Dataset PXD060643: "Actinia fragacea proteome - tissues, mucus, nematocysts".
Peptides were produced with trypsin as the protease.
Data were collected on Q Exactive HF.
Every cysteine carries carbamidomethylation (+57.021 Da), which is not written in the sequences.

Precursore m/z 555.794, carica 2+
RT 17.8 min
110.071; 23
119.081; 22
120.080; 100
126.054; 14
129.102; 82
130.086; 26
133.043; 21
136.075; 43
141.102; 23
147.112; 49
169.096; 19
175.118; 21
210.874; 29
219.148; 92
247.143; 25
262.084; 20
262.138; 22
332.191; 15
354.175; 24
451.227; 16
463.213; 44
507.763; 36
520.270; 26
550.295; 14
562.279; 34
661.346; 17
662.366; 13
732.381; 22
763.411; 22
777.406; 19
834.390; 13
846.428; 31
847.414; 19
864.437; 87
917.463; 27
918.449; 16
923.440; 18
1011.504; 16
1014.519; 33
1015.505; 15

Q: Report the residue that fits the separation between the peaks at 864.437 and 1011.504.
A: The gap equals 147.067 and corresponds to phenylalanine (F), which has a residue mass of 147.068.

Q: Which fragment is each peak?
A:
- 147.112: y1
- 332.191: y3
- 520.270: y5
- 777.406: y8
- 864.437: y9
- 1011.504: y10
- 247.143: b2
- 129.102: y1-H2O
- 130.086: y1-NH3
- 846.428: y9-H2O
- 847.414: y9-NH3
- 219.148: a2
- 120.080: F immonium

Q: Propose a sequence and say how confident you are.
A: VFSGTVSTGQK
Conf.: high

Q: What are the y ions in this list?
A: y1, y3, y5, y8, y9 and y10.